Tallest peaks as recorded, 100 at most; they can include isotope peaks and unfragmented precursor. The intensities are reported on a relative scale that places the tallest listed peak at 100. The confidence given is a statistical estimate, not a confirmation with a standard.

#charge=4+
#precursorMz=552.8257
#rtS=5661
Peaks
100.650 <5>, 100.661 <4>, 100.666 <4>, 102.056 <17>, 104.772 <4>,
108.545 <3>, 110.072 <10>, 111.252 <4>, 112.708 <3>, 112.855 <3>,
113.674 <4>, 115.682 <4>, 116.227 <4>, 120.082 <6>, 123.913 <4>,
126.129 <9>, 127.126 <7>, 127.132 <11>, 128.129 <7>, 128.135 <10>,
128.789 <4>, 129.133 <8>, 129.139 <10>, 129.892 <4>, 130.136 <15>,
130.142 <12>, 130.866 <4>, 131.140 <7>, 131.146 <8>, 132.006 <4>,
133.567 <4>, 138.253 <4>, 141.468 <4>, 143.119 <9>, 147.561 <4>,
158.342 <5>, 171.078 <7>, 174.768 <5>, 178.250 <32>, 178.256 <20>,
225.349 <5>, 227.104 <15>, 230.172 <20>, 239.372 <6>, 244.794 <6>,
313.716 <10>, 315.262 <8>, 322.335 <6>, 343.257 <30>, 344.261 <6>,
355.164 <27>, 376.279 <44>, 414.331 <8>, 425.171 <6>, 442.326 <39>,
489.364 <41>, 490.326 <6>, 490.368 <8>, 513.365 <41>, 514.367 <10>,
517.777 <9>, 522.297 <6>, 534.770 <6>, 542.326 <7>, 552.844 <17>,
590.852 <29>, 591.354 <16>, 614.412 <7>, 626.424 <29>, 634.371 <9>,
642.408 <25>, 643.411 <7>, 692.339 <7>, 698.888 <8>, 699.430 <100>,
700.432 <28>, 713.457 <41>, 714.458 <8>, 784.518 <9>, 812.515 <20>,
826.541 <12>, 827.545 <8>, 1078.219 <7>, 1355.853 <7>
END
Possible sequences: {"[TMT6plex]-LVAEGIESPEQLSHLK[TMT6plex]": 0.99}
Molecular formula: C93[13C]8H168N22[15N]2O30
Calculated mass: 2207.2567 Da
Mass error: +7.7 ppm
Matched intensity: 77%
Bonds covered: 14 of 15
Protein: Diguanylate cyclase/phosphodiesterase with PAS/PAC sensor(S) (Dhaf_4544, B8FWP7)
Location: 540-555
Species: Desulfitobacterium hafniense
Observed mass: 2207.274 Da
Residues the ladder does not order: E10-Q11
Peaks accounted for: 102.06 Imm-E; 110.07 Imm-H; 126.13 reporter ion; 127.13 reporter ion; 127.13 reporter ion; 128.13 reporter ion; 128.14 reporter ion; 129.13 reporter ion; 129.14 reporter ion; 130.14 reporter ion; 130.14 reporter ion; 131.14 reporter ion; 131.15 reporter ion; 227.10 internal PE; 230.17 whole tag; 313.72 y3^2; 315.26 a1; 343.26 b1; 344.26 b1 isotope; 355.16 internal PEQ; 376.28 y1; 414.33 a2; 442.33 b2; 489.36 y2; 490.37 y2 isotope; 513.37 b3; 514.37 b3 isotope; 542.33 y7^2; 590.85 y8^2; 591.35 y8^2 isotope; 614.41 a4; 626.42 y3; 634.37 y9^2; 642.41 b4; 643.41 b4 isotope; 692.34 internal PEQLSH; 698.89 y10^2; 699.43 b5; 700.43 b5 isotope; 713.46 y4; 714.46 y4 isotope; 784.52 a6; 812.52 b6; 826.54 y5; 827.55 y5 isotope

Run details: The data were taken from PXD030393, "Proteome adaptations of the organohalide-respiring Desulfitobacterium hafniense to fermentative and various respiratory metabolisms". In terms of species, the sample is from Desulfitobacterium hafniense DCB-2. The sample: strain: DCB-2; material: cells; extract: OFF-Gel peptide fraction; fraction: 03. Peptides were produced with trypsin as the protease. For these measurements the instrument was Orbitrap Fusion Lumos and fragmentation was done by HCD.